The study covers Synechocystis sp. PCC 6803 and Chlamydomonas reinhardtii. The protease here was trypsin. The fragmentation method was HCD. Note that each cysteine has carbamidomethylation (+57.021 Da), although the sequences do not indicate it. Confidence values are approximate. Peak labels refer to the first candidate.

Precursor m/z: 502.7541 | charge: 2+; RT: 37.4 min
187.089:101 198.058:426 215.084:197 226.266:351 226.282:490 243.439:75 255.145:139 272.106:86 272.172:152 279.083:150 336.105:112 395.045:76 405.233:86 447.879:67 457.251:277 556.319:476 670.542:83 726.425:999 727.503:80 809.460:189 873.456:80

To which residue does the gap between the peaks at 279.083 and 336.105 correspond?
The distance between the peaks is 57.022, which fits the residue mass of glycine (G), 57.021.

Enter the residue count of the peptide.
It has 9 residues.

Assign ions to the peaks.
272.172 (y_2), 457.251 (y_4), 556.319 (y_5), 726.425 (y_7), 873.456 (y_8), 279.083 (b_2), 336.105 (b_3), 255.145 (y_2-NH3), 809.460 (y_8-CH4SO), 215.084 (b_2-CH4SO), 272.106 (b_3-CH4SO)

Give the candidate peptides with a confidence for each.
MM(+15.99)GIVANPR
P(correct): 0.85
Alternatives: M(+15.99)MGIVANPR (0.15)
The peaks do not settle the modification site.

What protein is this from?
Small ribosomal subunit protein uS13 (RPS18, P49202, Chlamydomonas reinhardtii), residues 68 to 76; number of other genes with the same peptide: 1.

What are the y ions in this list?
y2, y4, y5, y7 and y8.